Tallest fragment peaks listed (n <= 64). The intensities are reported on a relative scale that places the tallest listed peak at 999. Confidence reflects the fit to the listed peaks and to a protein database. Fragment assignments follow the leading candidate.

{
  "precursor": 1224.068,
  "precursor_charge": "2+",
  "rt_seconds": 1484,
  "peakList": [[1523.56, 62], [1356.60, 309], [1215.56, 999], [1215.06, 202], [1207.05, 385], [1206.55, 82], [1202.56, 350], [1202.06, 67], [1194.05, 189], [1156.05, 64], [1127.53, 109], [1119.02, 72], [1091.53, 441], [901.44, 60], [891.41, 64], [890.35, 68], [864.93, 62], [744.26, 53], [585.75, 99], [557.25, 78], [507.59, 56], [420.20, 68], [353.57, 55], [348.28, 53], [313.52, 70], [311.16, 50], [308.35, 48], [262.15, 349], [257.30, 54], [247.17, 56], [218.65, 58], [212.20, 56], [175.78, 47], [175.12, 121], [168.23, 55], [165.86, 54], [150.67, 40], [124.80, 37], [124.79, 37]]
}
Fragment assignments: y1 (175.12); y2 (262.15); b4 (420.20); b5 (557.25); y8 (891.41); b8 (901.44); y10 (1091.53); b10 (1127.53); y11 (1206.55); parent-18(2+) (1215.06); parent-17(2+) (1215.56); b12 (1356.60)
Matches:
  HGPQHSTRPENDTVSLNGEESR (probable, 90%)
Theoretical neutral mass: 2446.1221 Da
Explained intensity: 56%
Cleavages seen: 9 of 21
Precursor neutral mass: 2446.121 Da
Residues whose order the peaks leave open: H1-Q4, S6-R8, P9-E10, T13-V14, S15-E20

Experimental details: Peptides were produced with trypsin as the protease. Which instrument? Orbitrap Fusion.